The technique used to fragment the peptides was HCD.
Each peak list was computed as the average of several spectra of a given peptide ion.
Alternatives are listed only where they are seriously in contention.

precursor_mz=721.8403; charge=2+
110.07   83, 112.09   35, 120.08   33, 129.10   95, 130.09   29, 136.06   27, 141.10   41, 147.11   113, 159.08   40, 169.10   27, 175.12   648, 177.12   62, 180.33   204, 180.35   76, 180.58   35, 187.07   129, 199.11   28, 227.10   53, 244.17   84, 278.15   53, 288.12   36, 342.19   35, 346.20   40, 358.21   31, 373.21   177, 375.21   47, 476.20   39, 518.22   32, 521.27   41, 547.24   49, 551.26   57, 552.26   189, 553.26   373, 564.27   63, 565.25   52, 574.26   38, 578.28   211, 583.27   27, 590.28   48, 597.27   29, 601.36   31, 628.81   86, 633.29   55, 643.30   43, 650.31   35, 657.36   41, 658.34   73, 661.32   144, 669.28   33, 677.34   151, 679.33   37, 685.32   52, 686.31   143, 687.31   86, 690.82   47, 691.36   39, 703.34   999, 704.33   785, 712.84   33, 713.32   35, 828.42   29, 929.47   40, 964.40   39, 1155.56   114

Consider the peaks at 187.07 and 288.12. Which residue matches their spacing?
The observed gap, 101.05, agrees with the residue mass of threonine (T), 101.05.

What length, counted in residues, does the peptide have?
The peptide has 12 residues.

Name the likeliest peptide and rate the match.
GETPETHHYLMK (99%)

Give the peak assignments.
578.28 -> y(9)(2+), 187.07 -> b(2), 1155.56 -> y(9), 147.11 -> y(1), 129.10 -> y(1)-18, 628.81 -> y(10)(2+), 110.07 -> imm(H), 278.15 -> y(2), 159.08 -> a(2), 929.47 -> y(7), 691.36 -> y(5), 574.26 -> b(10)-18(2+), 288.12 -> b(3), 713.32 -> precursor-17(2+), 130.09 -> y(1)-17, 828.42 -> y(6), 583.27 -> b(10)(2+)

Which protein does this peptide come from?
Deoxyguanosinetriphosphate triphosphohydrolase (dgt, P15723), residues 220 to 231.